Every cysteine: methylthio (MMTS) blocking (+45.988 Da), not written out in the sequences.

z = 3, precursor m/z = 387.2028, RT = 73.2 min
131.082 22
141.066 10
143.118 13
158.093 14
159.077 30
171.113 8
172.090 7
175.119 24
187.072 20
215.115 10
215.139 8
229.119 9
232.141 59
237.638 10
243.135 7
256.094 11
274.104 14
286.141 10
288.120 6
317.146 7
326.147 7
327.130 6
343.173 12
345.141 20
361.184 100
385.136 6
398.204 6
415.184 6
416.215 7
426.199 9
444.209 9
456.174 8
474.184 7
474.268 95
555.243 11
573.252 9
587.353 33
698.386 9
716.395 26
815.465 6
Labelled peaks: {"175.12": "y1 +R", "232.14": "y2 +G", "361.18": "y3 +E", "474.27": "y4 +L", "237.64": "y4++", "587.35": "y5 +I", "716.40": "y6 +E", "815.47": "y7 +V", "159.08": "b2 +GT", "274.10": "b3 +D", "345.14": "b4 +A", "444.21": "b5 +V", "573.25": "b6 +E", "158.09": "y1-NH3", "215.12": "y2-NH3", "343.17": "y3-H2O", "172.09": "y3-H2O++", "698.39": "y6-H2O", "141.07": "b2-H2O", "256.09": "b3-H2O", "327.13": "b4-H2O", "426.20": "b5-H2O", "555.24": "b6-H2O", "131.08": "a2", "317.15": "a4", "416.22": "a5", "143.12": "int(AV-CO)", "171.11": "int(AV)", "187.07": "int(DA)", "215.14": "int(EI-CO)", "229.12": "int(VE)", "243.14": "int(EI)", "286.14": "int(DAV)", "288.12": "int(TDA)", "415.18": "int(DAVE)"}
Potential peptides:
  GTDAVEILEGR	secure
Molecular formula: C48H82N14O19; Mass error: -1.3 ppm; Explained intensity: 95%; Residues whose order the peaks leave open: G1-T2

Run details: The sample was obtained from Arabidopsis thaliana. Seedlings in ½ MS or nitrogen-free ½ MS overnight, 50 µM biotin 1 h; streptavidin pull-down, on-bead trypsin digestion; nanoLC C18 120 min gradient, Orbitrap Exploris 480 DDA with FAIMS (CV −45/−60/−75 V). The sample: strain: Col-0; material: seedlings, 7-day-old; extract: streptavidin pull-down of biotinylated proteins, on-bead trypsin digest. Digestion enzyme: trypsin. Spectra were recorded on Orbitrap Exploris 480 using HCD fragmentation.